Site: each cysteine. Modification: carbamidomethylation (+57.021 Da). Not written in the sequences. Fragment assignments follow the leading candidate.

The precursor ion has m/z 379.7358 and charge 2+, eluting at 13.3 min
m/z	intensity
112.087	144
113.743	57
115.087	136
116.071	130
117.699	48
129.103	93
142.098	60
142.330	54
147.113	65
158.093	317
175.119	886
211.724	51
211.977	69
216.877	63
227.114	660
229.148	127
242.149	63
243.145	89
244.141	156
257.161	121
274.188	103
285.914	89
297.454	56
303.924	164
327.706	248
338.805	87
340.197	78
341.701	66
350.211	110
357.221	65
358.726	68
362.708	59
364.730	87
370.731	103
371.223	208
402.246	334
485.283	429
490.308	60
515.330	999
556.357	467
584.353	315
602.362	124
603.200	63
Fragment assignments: 175.119 is y1 +R | 274.188 is y2 +V | 402.246 is y4 +AG | 515.330 is y5 +L | 602.362 is y6 +S | 244.141 is b2 +RS | 357.221 is b3 +L | 485.283 is b5 +AG | 243.145 is b5 2+ | 584.353 is b6 +V | 158.093 is y1-NH3 | 257.161 is y2-NH3 | 227.114 is b2-NH3 | 340.197 is b3-NH3 | 556.357 is a6 | 370.731 is p-H2O 2+ | 371.223 is p-NH3 2+ | 242.149 is int LAG | 112.087 is Imm-R-NH3
Best match: RSLAGVR
Match probability: 0.95
Other contenders: -
Calculated monoisotopic mass: 757.4559 Da
Backbone bonds with an ion: 5 of 6
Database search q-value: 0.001
Stretches of unproven order: A4-G5

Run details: For digestion, trypsin was used. For these measurements the instrument was Q Exactive HF-X.